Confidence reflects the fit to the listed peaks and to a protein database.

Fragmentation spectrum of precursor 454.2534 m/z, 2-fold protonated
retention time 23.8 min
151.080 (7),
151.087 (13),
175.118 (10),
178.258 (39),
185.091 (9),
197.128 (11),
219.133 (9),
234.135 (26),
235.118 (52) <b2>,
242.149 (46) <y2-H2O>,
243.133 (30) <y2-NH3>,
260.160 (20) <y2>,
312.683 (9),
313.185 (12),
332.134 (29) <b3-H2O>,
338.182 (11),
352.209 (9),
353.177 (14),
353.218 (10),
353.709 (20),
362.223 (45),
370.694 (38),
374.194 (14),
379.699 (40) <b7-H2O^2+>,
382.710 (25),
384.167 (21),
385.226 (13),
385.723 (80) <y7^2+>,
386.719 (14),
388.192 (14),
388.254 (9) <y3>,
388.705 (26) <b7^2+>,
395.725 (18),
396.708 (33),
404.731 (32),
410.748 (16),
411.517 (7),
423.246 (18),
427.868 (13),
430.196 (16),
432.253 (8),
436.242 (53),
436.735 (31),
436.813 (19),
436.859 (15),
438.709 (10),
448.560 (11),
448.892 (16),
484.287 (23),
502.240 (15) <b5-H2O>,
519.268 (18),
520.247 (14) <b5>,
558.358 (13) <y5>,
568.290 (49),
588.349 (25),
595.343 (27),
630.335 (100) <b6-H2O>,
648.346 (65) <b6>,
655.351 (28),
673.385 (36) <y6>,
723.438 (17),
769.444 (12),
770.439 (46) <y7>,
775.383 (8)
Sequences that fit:
1) HPDVAKQL, probability 99%
Molecular formula: C40H66N12O12; Monoisotopic mass: 906.4923 Da; Mass error: -0.1 ppm; Matched intensity: 40%; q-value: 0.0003

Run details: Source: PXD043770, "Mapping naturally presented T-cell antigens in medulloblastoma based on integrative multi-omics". Taxonomy: Homo sapiens. Conditions of this sample: material: brain tumor tissue; clinical group: medulloblastoma; extract: HLA class I immunoprecipitation (W6/32). Was there a digestion step? No, the peptides were measured without protease treatment. The fragmentation method was CID, and the measurements were made on Orbitrap Fusion Lumos.